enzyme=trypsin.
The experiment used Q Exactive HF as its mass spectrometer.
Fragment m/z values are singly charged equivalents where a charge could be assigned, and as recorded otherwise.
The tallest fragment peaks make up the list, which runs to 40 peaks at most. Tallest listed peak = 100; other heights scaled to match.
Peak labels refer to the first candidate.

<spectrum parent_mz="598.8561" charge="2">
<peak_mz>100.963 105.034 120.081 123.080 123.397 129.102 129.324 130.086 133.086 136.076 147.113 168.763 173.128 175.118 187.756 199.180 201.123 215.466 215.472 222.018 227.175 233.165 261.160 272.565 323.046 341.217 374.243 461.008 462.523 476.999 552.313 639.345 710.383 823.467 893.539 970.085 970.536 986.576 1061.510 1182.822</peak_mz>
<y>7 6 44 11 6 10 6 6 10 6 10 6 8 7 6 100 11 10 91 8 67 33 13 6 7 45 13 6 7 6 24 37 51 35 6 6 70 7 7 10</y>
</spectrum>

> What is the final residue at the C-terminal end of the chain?
Lysine (K).

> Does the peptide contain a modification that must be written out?
No, there is none to report.

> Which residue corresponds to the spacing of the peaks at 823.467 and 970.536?
The spacing of 147.069 matches phenylalanine (F), whose residue mass is 147.068.

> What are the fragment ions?
120.081 imm(F) | 129.102 y1-H2O | 130.086 y1-NH3 | 147.113 y1 | 199.180 a2 | 227.175 b2 | 233.165 int(IF-CO) | 261.160 int(IF) | 341.217 y3 | 374.243 b3 | 552.313 y5 | 639.345 y6 | 710.383 y7 | 823.467 y8 | 970.536 y9

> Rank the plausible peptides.
LIFLASPNPPK
P(correct): 99%
Not ruled out: none in contention

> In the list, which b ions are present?
b2 and b3.

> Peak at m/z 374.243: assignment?
m/z 374.243 is due to b3, that is, the first 3 residues (LIF), charge 1+.

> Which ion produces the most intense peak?
At m/z 199.180 the ion is a2, which denotes the first 2 residues (LI), charge 1+, minus CO.

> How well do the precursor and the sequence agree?
The m/z should be 598.8555 in theory, so the error is +1.0 ppm.